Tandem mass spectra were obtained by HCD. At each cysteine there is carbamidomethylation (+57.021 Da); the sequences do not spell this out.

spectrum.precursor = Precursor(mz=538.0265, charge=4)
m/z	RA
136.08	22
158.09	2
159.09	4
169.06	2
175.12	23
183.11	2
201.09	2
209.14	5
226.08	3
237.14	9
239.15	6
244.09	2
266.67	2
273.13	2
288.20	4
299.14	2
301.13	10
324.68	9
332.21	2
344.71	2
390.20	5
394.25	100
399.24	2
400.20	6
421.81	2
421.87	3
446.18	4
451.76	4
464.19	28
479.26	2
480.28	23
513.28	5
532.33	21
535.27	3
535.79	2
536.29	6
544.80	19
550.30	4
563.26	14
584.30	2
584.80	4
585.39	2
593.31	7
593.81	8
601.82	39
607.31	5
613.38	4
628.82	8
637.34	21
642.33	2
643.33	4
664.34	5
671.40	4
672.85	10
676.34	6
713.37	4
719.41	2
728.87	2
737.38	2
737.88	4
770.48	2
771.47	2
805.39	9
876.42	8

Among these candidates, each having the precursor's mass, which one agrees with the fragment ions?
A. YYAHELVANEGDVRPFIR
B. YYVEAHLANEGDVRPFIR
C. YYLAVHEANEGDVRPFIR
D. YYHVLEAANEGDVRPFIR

D
Totals of matched b and y ions: 12 for A, 12 for B, 12 for C and 18 for D.

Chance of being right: 99%
Assigned peaks: 175.12 -> y1 | 288.20 -> y2 | 532.33 -> y4 | 266.67 -> y4++ | 344.71 -> y5++ | 394.25 -> y6++ | 451.76 -> y7++ | 480.28 -> y8++ | 544.80 -> y9++ | 601.82 -> y10++ | 637.34 -> y11++ | 672.85 -> y12++ | 737.38 -> y13++ | 464.19 -> b3 | 563.26 -> b4 | 676.34 -> b5 | 805.39 -> b6 | 876.42 -> b7 | 158.09 -> y1-NH3 | 671.40 -> y5-NH3 | 770.48 -> y6-NH3 | 535.79 -> y9-H2O++ | 536.29 -> y9-NH3++ | 593.31 -> y10-NH3++ | 628.82 -> y11-NH3++ | 664.34 -> y12-NH3++ | 728.87 -> y13-NH3++ | 446.18 -> b3-H2O | 299.14 -> a2 | 535.27 -> a4 | 201.09 -> int. EA | 209.14 -> int. HV-CO | 226.08 -> int. NE-H2O | 237.14 -> int. HV | 244.09 -> int. NE | 273.13 -> int. YH-CO | 301.13 -> int. YH | 400.20 -> int. YHV | 479.26 -> int. HVLE | 136.08 -> Y immonium | 593.81 -> y10-NH3++ 13C